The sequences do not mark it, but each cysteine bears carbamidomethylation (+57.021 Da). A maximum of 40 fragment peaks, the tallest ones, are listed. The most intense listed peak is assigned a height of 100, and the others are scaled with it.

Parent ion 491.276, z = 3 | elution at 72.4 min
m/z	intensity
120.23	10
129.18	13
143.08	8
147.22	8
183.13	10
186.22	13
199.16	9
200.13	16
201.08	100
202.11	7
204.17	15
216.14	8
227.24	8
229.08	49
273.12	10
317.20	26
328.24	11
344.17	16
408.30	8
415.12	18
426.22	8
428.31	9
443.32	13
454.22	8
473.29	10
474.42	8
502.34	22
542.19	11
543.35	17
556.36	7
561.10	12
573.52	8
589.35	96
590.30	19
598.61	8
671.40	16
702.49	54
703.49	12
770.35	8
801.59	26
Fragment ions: y1 = 147.22 | y2 = 204.17 | y3 = 317.20 | y5 = 502.34 | y6 = 589.35 | y7 = 702.49 | y8 = 801.59 | b2 = 229.08 | b3 = 328.24 | b4 = 415.12 | b6 = 543.35 | b7 = 671.40 | b8 = 770.35 | y1-H2O = 129.18 | y2-H2O = 186.22 | y4-NH3 = 428.31 | b5-H2O = 454.22 | a2 = 201.08 | y6 M+1 = 590.30 | y7 M+1 = 703.49
Proposed sequence: DLVSGAQVLSGQLGK
Reliability: near certain, 99%
PTMs: none
Chemical formula: C63H110N18O22
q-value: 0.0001
Taxon: Methylorubrum extorquens

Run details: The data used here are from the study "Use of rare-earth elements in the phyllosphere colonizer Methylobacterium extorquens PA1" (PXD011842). Sampled organism(s): Methylorubrum extorquens PA1. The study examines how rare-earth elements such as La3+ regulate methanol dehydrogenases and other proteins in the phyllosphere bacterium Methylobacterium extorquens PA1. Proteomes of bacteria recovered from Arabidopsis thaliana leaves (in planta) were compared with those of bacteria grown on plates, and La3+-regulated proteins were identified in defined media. The sample: strain: PA1; material: bacterial cells. Digestion was done with trypsin. How were the spectra acquired? On Orbitrap Fusion, using HCD. Fragments were measured at unit resolution, so match them within 0.5 m/z.